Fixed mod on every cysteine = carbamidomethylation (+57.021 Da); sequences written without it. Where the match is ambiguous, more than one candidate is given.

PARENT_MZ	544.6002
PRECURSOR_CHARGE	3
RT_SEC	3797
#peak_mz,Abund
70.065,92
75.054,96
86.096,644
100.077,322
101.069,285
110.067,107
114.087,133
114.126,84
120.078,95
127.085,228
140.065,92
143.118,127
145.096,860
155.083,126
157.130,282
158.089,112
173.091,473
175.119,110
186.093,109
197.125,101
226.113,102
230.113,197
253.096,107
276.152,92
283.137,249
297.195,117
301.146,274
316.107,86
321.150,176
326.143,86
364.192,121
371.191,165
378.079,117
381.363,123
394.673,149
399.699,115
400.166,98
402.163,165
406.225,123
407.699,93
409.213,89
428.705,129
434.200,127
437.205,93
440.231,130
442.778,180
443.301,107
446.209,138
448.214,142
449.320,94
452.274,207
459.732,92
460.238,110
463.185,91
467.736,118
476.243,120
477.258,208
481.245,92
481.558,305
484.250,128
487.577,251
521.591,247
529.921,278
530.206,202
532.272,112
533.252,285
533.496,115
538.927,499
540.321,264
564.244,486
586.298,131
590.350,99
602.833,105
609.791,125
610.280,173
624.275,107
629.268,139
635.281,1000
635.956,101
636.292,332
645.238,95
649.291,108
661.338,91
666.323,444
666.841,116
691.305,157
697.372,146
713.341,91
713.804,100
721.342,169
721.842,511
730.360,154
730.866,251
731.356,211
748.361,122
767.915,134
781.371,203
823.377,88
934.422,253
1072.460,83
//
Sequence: ATQLFHDALAEMER
Probability: 0.99
PTMs: none
Formula: C70H110N20O23S
Calculated monoisotopic mass: 1630.7773 Da
Bond coverage: 8 of 13
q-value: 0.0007
From protein: Small glutamine-rich tetratricopeptide repeat-containing protein alpha (L484_004393, W9S1X8)
Location: 160-173
Observed mass: 1630.779 Da
What each peak is:
mz,ion
86.096,L/I immonium
120.078,F immonium
145.096,a(2)
155.083,b(2)-H2O
173.091,b(2)
175.119,y(1)
283.137,b(3)-H2O
301.146,b(3)
371.191,int. DALA
434.200,b(8)-NH3++
538.927,prec-NH3+++
564.244,y(4)
609.791,y(10)++
635.281,y(5)
666.323,y(11)++
721.342,y(12)-H2O++
721.842,y(12)-NH3++
730.360,y(12)++
730.866,y(12)++ isotope
748.361,y(6)
934.422,y(8)

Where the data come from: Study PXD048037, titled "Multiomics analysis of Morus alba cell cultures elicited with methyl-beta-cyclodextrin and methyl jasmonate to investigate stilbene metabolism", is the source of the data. The sample was prepared from Morus alba. The sample: material: suspension culture cells; extract: total protein, phenol extraction, tryptic digest. The peptides come from proteins digested with trypsin. Measured on 6550 iFunnel Q-TOF LC/MS (CID).